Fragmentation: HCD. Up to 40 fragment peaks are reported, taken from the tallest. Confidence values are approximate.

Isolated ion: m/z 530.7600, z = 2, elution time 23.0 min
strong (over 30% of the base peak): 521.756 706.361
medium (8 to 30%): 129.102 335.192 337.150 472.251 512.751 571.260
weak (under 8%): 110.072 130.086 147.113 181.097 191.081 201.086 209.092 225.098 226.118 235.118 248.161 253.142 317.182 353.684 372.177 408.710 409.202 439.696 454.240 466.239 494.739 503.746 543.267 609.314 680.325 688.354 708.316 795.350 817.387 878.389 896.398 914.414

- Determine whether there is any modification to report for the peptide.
  None to report.

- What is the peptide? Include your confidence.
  {"EPQPHHSTK": 0.99}

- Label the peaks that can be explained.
    521.756 precursor-H2O 2+
  706.361 y(6)
  337.150 b(3)-H2O
  472.251 y(4)
  335.192 y(3)
  571.260 b(5)-H2O
  129.102 y(1)-H2O
  708.316 b(6)-H2O
  209.092 b(2)-H2O
  147.113 y(1)
  248.161 y(2)
  688.354 y(6)-H2O
  409.202 y(7)-NH3 2+
  896.398 b(8)-H2O
  609.314 y(5)
  466.239 y(8) 2+
  130.086 y(1)-NH3
  817.387 y(7)-NH3
  795.350 b(7)-H2O
  353.684 y(6) 2+
  235.118 internal-PH
  454.240 y(4)-H2O
  914.414 b(8)
  408.710 y(7)-H2O 2+
  226.118 internal-PQ
  372.177 internal-PHH
  110.072 imm(H)
  225.098 internal-HS
  317.182 y(3)-H2O